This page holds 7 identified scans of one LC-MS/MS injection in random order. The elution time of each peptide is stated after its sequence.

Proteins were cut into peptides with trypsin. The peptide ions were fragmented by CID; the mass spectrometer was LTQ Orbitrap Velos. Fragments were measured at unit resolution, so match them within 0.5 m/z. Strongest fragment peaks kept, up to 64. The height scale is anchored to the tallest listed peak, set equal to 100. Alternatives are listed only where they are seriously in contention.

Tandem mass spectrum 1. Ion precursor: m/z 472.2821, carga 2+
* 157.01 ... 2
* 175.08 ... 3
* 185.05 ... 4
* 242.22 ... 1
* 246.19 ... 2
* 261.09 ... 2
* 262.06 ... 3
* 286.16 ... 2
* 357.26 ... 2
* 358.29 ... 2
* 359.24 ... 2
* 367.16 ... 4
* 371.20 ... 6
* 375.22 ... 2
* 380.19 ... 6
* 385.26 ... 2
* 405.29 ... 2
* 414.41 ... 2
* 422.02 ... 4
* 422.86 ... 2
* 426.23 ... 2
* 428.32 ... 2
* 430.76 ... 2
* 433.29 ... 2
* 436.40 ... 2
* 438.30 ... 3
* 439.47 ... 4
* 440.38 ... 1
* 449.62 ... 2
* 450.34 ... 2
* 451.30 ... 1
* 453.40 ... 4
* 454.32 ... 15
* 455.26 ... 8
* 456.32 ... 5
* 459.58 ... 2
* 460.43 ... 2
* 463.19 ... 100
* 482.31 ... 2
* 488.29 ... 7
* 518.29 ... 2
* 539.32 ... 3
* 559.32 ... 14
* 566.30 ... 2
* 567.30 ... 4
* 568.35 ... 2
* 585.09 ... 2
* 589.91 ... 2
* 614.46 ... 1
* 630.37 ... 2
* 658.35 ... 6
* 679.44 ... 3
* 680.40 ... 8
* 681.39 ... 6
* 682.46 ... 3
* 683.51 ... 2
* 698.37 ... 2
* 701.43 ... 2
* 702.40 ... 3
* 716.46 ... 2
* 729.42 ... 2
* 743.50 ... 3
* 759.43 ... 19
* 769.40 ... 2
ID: ALTVAEIAR
Match probability: 99%
Matched peaks: y1 175.08, b2 185.05, b3 286.16, y3 359.24, b4-H2O 367.16, y7++ 380.19, b4 385.26, b5-H2O 438.30, b5 456.32, prec-H2O++ 463.19, y4 488.29, y5 559.32, b6-H2O 567.30, y6 658.35, b7-H2O 680.40, y7 759.43
Retention time: 40.5 min

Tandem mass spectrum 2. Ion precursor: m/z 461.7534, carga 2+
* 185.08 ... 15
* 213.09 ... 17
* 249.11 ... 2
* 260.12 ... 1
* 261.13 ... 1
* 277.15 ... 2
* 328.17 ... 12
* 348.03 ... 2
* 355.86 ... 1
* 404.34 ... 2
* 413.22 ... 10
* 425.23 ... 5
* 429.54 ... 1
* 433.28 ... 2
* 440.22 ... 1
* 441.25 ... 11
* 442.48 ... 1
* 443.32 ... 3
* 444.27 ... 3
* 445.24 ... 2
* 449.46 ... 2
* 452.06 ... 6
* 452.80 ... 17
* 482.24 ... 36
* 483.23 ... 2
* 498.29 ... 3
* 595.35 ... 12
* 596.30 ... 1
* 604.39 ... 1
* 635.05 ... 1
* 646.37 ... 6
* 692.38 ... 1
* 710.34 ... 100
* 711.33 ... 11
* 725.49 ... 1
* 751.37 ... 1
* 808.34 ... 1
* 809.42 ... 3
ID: LVDIGSYR
Match probability: 99%
Matched peaks: a2 185.08, b2 213.09, b3 328.17, a4 413.22, y3 425.23, b4 441.25, prec-H2O++ 452.80, y4 482.24, y4 M+1 483.23, b5 498.29, y5 595.35, y5 M+1 596.30, y6 710.34, y6 M+1 711.33, y7 809.42
Retention time: 42.4 min

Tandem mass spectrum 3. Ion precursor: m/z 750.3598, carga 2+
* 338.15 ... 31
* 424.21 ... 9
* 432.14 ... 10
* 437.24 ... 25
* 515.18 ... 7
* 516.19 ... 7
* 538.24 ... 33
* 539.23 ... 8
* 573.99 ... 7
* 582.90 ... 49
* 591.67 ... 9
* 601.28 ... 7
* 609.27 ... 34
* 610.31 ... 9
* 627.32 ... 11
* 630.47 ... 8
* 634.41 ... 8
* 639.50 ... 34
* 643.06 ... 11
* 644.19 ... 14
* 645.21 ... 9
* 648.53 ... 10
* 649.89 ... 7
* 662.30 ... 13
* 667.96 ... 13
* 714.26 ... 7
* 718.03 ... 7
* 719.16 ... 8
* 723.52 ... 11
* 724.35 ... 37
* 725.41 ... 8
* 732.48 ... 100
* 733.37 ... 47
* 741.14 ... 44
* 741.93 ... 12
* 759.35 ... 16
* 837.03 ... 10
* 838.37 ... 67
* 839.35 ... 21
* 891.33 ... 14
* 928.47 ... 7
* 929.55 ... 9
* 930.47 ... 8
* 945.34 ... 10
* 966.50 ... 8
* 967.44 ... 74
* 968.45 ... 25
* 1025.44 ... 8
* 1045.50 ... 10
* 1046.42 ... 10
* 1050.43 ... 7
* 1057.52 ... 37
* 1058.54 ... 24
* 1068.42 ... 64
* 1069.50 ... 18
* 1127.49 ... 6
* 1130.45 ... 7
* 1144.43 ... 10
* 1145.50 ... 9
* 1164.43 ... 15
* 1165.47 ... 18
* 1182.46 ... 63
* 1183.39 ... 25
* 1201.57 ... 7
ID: FGINTENDATVYR
Match probability: 99%
Matched peaks: y2 338.15, b4 432.14, y3 437.24, b5-H2O 515.18, b5-NH3 516.19, y4 538.24, y4 M+1 539.23, y10++ 591.67, y5 609.27, y5 M+1 610.31, b6-H2O 644.19, y11++ 648.53, b6 662.30, y6 724.35, y6 M+1 725.41, prec-H2O++ 741.14, b7-NH3 759.35, y7 838.37, y7 M+1 839.35, b8 891.33, b9-NH3 945.34, y8 967.44, y8 M+1 968.45, b10-H2O 1045.50, b10-NH3 1046.42, y9-H2O 1050.43, y9 1068.42, y9 M+1 1069.50, b11-H2O 1144.43, y10-NH3 1165.47, y10 1182.46, y10 M+1 1183.39
Retention time: 45.9 min

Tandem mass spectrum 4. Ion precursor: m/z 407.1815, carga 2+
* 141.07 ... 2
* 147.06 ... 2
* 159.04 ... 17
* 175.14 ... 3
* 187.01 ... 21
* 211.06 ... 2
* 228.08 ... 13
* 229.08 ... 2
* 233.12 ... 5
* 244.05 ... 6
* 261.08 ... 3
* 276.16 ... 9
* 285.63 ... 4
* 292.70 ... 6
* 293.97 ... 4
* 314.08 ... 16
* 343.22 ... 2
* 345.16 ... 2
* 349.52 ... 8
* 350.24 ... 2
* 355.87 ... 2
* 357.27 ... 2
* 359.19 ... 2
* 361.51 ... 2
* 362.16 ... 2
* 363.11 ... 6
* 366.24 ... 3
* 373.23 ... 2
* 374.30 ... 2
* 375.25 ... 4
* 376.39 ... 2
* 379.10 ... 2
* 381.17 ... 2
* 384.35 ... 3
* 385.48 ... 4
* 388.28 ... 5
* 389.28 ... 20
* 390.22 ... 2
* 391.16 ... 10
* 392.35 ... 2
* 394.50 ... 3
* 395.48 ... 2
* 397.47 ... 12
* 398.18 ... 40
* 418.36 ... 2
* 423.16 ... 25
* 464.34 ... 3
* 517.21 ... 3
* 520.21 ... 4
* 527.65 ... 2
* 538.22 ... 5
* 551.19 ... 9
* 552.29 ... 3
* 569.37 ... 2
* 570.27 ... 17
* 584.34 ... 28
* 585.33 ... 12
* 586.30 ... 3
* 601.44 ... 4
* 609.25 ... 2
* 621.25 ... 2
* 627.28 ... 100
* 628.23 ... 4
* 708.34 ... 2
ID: DAGFM(ox)TR
Match probability: 99%
Matched peaks: a2 159.04, y1 175.14, b2 187.01, b3 244.05, y2 276.16, y4++ 285.63, y5++ 314.08, y6++ 349.52, a4 363.11, b4-H2O 373.23, b4 391.16, b4 M+1 392.35, prec-H2O++ 398.18, y3 423.16, b5-H2O 520.21, b5 538.22, y4 570.27, y5 627.28, y5 M+1 628.23
Retention time: 23.7 min

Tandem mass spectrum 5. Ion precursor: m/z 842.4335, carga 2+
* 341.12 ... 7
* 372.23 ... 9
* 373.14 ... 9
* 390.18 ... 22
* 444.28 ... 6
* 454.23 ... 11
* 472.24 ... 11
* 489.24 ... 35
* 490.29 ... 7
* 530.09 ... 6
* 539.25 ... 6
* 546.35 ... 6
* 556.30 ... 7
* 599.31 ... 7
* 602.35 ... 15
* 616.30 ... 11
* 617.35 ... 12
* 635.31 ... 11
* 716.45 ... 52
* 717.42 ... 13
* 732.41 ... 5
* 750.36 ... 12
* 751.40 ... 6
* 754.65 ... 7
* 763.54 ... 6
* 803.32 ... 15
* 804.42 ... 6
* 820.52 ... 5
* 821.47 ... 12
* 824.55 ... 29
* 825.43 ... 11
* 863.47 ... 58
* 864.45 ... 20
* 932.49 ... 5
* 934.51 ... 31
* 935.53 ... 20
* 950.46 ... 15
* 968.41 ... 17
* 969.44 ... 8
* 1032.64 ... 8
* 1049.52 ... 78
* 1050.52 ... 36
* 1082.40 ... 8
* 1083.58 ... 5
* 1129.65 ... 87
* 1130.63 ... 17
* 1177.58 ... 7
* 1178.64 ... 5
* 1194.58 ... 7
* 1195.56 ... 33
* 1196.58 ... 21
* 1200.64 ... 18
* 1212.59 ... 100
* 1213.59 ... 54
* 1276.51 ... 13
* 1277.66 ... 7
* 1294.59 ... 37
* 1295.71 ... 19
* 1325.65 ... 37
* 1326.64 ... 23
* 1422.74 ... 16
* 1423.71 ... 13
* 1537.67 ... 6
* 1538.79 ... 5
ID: ASSILYDAFNIVQDK
Match probability: 99%
Matched peaks: b4-H2O 341.12, y3-H2O 372.23, y3-NH3 373.14, y3 390.18, a5 444.28, b5-H2O 454.23, b5 472.24, y4 489.24, y4 M+1 490.29, y5 602.35, b6-H2O 617.35, b6 635.31, y6 716.45, y6 M+1 717.42, b7-H2O 732.41, b7 750.36, b7 M+1 751.40, y13++ 763.54, b8-H2O 803.32, b8 821.47, y7 863.47, y7 M+1 864.45, y8 934.51, y8 M+1 935.53, b9-H2O 950.46, b9 968.41, b9 M+1 969.44, y9-NH3 1032.64, y9 1049.52, y9 M+1 1050.52, b10 1082.40, b10 M+1 1083.58, b11-H2O 1177.58, y10-H2O 1194.58, b11 1195.56, b11 M+1 1196.58, y10 1212.59, y10 M+1 1213.59, b12 1294.59, b12 M+1 1295.71, y11 1325.65, y11 M+1 1326.64, b13 1422.74, b13 M+1 1423.71, b14 1537.67, b14 M+1 1538.79
Retention time: 76.2 min

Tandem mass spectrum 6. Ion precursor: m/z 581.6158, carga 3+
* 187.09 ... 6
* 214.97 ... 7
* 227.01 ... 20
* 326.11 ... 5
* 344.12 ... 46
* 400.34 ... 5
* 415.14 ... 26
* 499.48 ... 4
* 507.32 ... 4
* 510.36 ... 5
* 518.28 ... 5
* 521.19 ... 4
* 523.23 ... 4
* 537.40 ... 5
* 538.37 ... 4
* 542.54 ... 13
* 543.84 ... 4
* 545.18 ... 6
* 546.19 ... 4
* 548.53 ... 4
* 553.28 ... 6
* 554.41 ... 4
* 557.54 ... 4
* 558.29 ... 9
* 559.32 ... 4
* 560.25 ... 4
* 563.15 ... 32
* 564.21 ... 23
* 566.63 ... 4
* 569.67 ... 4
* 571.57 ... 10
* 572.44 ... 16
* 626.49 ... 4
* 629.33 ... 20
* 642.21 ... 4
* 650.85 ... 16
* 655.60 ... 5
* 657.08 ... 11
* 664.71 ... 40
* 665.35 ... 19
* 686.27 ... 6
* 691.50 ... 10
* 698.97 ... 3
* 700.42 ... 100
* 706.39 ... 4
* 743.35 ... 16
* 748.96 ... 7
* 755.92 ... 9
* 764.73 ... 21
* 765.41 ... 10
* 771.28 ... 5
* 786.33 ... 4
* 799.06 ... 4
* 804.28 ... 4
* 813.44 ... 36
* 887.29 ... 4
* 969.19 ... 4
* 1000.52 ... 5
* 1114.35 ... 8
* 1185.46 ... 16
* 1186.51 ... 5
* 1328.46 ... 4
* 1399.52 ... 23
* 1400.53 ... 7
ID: DVDDLVDDIKEAAPEV
Match probability: 99%
Matched peaks: a2 187.09, b2 214.97, y3-H2O 326.11, y3 344.12, y4 415.14, y10++ 543.84, b5 558.29, b5 M+1 559.32, b11++ 629.33, b6 657.08, b12++ 664.71, b13-H2O++ 691.50, b13++ 700.42, y7 743.35, b14++ 748.96, y14-H2O++ 755.92, y14++ 764.73, b15++ 813.44, b8 887.29, b9 1000.52, y11 1185.46, y11 M+1 1186.51, b12 1328.46, b13 1399.52, b13 M+1 1400.53
Retention time: 79.4 min

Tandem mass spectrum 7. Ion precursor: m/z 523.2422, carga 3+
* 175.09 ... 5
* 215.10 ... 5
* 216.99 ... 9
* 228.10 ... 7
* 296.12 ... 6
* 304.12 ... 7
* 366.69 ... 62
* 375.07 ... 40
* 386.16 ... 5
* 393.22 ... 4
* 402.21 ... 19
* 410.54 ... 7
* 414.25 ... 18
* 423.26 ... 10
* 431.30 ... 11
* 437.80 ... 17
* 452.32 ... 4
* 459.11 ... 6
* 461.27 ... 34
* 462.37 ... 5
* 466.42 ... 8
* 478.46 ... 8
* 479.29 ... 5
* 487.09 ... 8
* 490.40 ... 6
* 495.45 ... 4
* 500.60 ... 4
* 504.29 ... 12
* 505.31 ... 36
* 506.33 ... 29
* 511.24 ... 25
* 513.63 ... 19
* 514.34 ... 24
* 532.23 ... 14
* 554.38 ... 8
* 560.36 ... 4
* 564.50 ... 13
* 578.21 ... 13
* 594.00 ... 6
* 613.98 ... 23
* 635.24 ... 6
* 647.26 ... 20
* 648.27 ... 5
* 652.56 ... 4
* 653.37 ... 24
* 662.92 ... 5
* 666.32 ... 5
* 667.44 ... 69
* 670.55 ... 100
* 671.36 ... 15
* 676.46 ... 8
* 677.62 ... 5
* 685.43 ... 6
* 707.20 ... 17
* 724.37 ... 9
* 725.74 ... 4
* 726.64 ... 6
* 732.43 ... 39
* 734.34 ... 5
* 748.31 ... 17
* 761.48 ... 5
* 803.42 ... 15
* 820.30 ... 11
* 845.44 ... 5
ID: SEFDVELTDAGQEK
Match probability: 99%
Matched peaks: b2 216.99, y7++ 375.07, y3-H2O 386.16, y8++ 431.30, y4 or b8++ 461.27, y5 532.23, b10++ 554.38, b5 578.21, y6 647.26, y6 M+1 648.27, y12-H2O++ 667.44, y12++ 676.46, b6 707.20, y7 748.31, b7 820.30
Retention time: 54.7 min